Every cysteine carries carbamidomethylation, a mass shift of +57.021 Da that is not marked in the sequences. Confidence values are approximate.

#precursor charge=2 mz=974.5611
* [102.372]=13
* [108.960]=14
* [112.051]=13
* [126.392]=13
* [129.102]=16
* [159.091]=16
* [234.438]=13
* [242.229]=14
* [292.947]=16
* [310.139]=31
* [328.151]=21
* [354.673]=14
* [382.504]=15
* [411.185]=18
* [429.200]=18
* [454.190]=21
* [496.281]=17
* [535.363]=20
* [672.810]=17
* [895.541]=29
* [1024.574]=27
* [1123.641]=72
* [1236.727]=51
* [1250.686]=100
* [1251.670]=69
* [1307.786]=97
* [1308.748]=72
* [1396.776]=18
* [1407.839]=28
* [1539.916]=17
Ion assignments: 895.541 y9 | 1024.574 y10 | 1123.641 y11 | 1236.727 y12 | 1307.786 y13 | 429.200 b4 | 411.185 b4-18
Shortlist:
1) LGEELVAIVESPLGPVGLR [0.90]
Formula: C88H150N22O27
Calculated mass: 1947.1041 Da
Precursor error: +1.8 ppm
Cleavages seen: 6 of 18
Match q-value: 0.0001
Protein: Zinc finger protein 654 (ZNF654, Q8IZM8)
Organism: Homo sapiens
Precursor neutral mass: 1947.108 Da

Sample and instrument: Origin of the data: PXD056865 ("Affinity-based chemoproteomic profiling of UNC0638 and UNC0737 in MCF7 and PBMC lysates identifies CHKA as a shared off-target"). The specimen is from Homo sapiens. Sample details: strain: MCF7; material: whole cell lysate; extract: affinity pull-down on immobilised UNC0965 (biotinylated UNC0638). Cleaved with trypsin. Data were collected on Q Exactive. Processing: isotope clusters collapsed and converted to charge 1; other peaks left as measured.